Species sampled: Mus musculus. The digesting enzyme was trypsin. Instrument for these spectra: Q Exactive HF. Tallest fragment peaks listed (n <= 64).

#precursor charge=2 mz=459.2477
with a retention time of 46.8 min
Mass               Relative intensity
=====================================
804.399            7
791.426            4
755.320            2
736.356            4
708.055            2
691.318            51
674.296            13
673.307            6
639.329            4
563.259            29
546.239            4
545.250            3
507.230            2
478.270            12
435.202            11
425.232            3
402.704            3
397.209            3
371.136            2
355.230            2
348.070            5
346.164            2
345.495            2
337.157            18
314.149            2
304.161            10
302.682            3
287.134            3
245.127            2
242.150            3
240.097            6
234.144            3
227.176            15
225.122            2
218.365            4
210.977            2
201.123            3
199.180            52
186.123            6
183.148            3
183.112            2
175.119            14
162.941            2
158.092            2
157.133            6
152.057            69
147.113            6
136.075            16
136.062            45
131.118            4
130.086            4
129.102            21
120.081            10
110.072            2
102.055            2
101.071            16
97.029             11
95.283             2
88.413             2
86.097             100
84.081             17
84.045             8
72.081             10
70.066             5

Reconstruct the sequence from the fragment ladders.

A precursor at m/z 459.2477 with charge 2+ means a neutral mass of 916.481 Da.

y ions, from the C-terminus, starting at water plus a proton (19.018):
y1 175.119: +156.101 = R
y2 304.161: +129.042 = E
y3 435.202: +131.041 = M
y4 563.259: +128.057 = Q
y5 691.318: +128.059 = Q
y6 804.399: +113.081 = L/I
Remaining mass between the last y ion and MH+: 113.09 = L/I

From the N-terminus, the b series, with one proton (1.007) as its origin:
b2 227.176: +226.169 = maybe L/I + L/I
b3 355.230: +128.054 = Q

Record: peptide LLQQMER, matched; mass 916.480 Da, calculated. Telling L from I takes more than these masses.

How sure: near certain, 99%
Peak identities: immonium L/I 86.097 | a(2) 199.180 | y(5) 691.318 | y(4) 563.259 | y(5)-H2O^2 337.157 | immonium Q 101.071 | b(2) 227.176 | y(1) 175.119 | y(5)-NH3 674.296 | y(3) 435.202 | y(2) 304.161 | immonium E-H2O 84.045 | y(6) 804.399 | y(5)-H2O 673.307 | y(4)-NH3 546.239 | int. LQ 242.150 | y(4)-H2O 545.250 | y(2)-NH3 287.134 | y(6)^2 402.704 | immonium E 102.055 | b(3) 355.230 | y(1)-NH3 158.092 | y(5)^2 346.164